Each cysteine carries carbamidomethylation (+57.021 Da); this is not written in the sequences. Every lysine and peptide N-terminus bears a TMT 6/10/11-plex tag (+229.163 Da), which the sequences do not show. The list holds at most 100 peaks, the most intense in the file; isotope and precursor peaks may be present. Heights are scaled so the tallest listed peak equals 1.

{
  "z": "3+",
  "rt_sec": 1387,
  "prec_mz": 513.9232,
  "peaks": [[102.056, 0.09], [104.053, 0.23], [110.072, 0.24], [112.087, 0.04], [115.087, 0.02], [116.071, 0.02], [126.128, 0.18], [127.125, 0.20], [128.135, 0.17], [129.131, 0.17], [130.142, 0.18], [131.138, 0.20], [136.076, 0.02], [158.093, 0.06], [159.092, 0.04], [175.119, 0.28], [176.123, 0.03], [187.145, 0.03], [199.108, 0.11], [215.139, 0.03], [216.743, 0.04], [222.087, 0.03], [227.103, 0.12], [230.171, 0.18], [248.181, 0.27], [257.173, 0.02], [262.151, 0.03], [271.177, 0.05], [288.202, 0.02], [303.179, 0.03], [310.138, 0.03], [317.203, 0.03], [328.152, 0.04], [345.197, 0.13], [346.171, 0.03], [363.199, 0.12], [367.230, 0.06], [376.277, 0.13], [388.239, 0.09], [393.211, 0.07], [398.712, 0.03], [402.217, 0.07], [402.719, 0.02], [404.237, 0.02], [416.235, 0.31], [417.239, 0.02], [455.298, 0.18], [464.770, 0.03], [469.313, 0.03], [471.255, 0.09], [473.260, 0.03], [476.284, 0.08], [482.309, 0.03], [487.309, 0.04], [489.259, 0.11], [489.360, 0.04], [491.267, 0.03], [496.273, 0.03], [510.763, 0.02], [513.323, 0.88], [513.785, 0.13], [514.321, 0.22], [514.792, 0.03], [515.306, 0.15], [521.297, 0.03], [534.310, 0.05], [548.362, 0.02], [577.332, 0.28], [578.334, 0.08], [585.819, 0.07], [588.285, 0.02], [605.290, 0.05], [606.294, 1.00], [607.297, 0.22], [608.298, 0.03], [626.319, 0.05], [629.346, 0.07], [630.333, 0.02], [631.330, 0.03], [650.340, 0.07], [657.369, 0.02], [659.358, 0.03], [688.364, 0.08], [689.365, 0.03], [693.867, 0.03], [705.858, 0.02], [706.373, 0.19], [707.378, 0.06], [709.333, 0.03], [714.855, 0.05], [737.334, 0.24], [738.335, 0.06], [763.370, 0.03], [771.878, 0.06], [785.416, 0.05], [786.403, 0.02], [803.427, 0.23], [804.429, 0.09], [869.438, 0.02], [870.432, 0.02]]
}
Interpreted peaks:
  175.119 y1
  262.151 y2
  363.199 y3
  476.284 y4
  577.332 y5
  706.373 y6
  803.427 y7
  402.217 y7²⁺
  317.203 b1
  404.237 b2
  491.267 b3
  606.294 b4
  737.334 b5
  158.093 y1-NH3
  346.171 y3-NH3
  688.364 y6-H2O
  785.416 y7-H2O
  786.403 y7-NH3
  393.211 y7-H2O²⁺
  473.260 b3-H2O
  588.285 b4-H2O
  187.145 TI-CO internal
  199.108 PE-CO internal
  215.139 TI internal
  227.103 PE internal
  310.138 PET-H2O internal
  328.152 PET internal
  102.056 imm E
  104.053 imm M
  112.087 imm R-NH3
  230.171 intact tag
  126.128 tag reporter
  127.125 tag reporter
  128.135 tag reporter
  129.131 tag reporter
  130.142 tag reporter
  131.138 tag reporter
  176.123 y1 isotope
  402.719 y7²⁺ isotope
  578.334 y5 isotope
  607.297 b4 isotope
  608.298 b4 2nd isotope
  689.365 y6-H2O isotope
  707.378 y6 isotope
  738.335 b5 isotope
  804.429 y7 isotope
ID: SSSDMPETITSR [0.99]
Chemical formula: C59[13C]4H107N16[15N]O25S
Calculated monoisotopic mass: 1538.7449 Da
Precursor error: +1.8 ppm
Explained intensity: 56%
Bonds covered: 11 of 11
Precursor neutral mass: 1538.748 Da
Residues the ladder does not order: none

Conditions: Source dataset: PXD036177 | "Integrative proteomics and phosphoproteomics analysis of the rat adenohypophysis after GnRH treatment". In terms of species, the sample is from Rattus norvegicus. Sample details: material: adenohypophysis; multiplexed conditions: negative control and GnRH (gonadorelin) treated. The protein sample was treated with trypsin for digestion. Measured on Q Exactive HF (HCD).